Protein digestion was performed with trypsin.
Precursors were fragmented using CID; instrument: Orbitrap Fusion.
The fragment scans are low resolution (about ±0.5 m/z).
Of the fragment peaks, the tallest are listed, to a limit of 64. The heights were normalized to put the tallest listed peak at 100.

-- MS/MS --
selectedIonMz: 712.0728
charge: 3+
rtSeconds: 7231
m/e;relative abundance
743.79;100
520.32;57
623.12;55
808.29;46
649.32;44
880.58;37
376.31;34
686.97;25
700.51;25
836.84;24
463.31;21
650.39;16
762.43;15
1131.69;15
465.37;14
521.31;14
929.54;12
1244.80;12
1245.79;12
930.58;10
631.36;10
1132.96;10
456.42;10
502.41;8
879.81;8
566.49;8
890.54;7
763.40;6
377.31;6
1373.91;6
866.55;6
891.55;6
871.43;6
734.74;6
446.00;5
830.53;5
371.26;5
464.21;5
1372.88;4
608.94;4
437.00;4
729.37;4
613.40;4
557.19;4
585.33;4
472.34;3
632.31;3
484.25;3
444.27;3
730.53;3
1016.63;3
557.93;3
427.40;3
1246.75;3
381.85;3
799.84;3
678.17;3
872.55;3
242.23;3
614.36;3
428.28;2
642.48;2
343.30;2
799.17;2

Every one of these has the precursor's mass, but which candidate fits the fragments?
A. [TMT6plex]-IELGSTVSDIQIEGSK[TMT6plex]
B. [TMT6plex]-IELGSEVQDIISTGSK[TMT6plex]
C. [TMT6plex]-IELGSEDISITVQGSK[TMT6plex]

Answer: A

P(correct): 99%
Peak annotations: b(1) 343.30 | y(1) 376.31 | y(1) 13C 377.31 | y(5)++ 381.85 | a(2) 444.27 | y(2) 463.31 | y(2) 13C 464.21 | b(7)++ 465.37 | b(2) 472.34 | y(7)++ or y(3)-H2O 502.41 | y(3) 520.32 | y(3) 13C 521.31 | b(9)++ 566.49 | b(3) 585.33 | b(10)++ 623.12 | y(4)-H2O 631.36 | b(4) 642.48 | y(4) 649.32 | y(4) 13C 650.39 | b(11)++ 686.97 | b(5) 729.37 | b(12)++ 743.79 | y(5) 762.43 | y(5) 13C 763.40 | b(13)++ 808.29 | b(6) 830.53 | b(14)++ 836.84 | y(6) 890.54 | b(7) 929.54 | b(8) 1016.63 | b(9) 1131.69 | b(10) 1244.80 | b(10) 13C 1245.79 | b(11) 1372.88